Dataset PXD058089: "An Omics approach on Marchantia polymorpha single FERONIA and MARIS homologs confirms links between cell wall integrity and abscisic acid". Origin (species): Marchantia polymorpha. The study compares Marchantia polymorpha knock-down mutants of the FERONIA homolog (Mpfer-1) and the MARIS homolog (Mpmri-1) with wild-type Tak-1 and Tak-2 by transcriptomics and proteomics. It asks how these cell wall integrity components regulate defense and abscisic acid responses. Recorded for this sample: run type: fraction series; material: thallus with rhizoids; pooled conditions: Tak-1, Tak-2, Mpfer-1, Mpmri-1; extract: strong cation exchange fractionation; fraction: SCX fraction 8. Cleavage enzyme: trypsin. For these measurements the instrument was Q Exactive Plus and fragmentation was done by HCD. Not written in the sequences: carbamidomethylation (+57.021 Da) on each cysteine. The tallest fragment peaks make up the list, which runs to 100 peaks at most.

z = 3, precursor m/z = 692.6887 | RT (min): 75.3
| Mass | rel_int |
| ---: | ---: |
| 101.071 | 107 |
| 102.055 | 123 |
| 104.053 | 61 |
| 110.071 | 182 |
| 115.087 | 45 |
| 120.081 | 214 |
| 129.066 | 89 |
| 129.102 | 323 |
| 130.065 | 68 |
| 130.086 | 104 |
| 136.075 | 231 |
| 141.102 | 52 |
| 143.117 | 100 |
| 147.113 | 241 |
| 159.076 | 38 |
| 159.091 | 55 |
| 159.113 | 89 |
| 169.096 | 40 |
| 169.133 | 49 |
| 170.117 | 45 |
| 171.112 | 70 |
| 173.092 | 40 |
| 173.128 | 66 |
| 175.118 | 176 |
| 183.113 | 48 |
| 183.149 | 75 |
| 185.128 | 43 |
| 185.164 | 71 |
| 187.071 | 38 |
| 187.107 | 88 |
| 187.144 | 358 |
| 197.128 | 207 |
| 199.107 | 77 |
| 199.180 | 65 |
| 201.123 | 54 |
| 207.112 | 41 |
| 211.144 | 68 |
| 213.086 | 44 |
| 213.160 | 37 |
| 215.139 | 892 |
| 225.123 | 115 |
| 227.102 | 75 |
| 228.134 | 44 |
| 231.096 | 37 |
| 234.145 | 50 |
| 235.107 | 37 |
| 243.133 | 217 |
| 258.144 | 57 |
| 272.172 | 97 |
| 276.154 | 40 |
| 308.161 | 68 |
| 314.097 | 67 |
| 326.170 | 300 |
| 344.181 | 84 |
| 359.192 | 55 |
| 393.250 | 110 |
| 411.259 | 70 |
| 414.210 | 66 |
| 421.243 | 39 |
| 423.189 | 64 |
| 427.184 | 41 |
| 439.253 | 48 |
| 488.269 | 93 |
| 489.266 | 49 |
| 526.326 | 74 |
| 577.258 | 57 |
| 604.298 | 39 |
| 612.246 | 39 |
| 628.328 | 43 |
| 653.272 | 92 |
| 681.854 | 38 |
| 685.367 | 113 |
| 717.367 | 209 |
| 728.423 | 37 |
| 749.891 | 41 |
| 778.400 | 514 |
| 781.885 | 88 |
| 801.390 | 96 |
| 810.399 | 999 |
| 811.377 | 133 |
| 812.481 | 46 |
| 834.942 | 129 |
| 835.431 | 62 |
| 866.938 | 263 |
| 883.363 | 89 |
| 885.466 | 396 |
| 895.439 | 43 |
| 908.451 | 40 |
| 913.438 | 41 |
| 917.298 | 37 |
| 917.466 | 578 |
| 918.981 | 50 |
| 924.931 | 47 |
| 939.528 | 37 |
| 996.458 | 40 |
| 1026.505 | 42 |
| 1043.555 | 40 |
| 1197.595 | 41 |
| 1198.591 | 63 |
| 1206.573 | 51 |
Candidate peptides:
#1 EITIGEARPLLTETEM[+15.9949]EK, 0.99
Calculated monoisotopic mass: 2075.0456 Da
Intensity explained: 61%
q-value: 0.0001
Precursor neutral mass: 2075.044 Da
Order not fixed by the main ion series: E1-I2, P9-L10, T12-E13, T14-E15
Annotation: 102.06 [a1], 104.05 [imm(M)], 129.10 [y1-H2O], 130.09 [y1-NH3], 143.12 [int. IG-CO], 147.11 [y1], 159.08 [int. GE-CO], 171.11 [int. IG], 183.15 [int. PL-CO], 187.07 [int. GE], 211.14 [int. PL], 213.09 [int. TE-H2O], 215.14 [a2], 225.12 [b2-H2O], 231.10 [int. TE], 243.13 [b2], 258.14 [y2-H2O], 276.15 [y2], 326.17 [b3-H2O], 344.18 [b3], 359.19 [y3-CH4SO], 414.21 [int. GEAR], 423.19 [y3], 439.25 [b4-H2O], 653.27 [y5], 681.85 [y11++], 685.37 [y12-CH4SO++], 717.37 [y12++], 749.89 [y13-CH4SO++], 778.40 [y14-CH4SO++], 781.89 [y13++], 801.39 [y14-H2O++], 810.40 [y14++], 834.94 [y15-CH4SO++], 866.94 [y15++], 883.36 [y7], 885.47 [y16-CH4SO++], 908.45 [y16-H2O++], 917.47 [y16++], 996.46 [y8], 1206.57 [y10]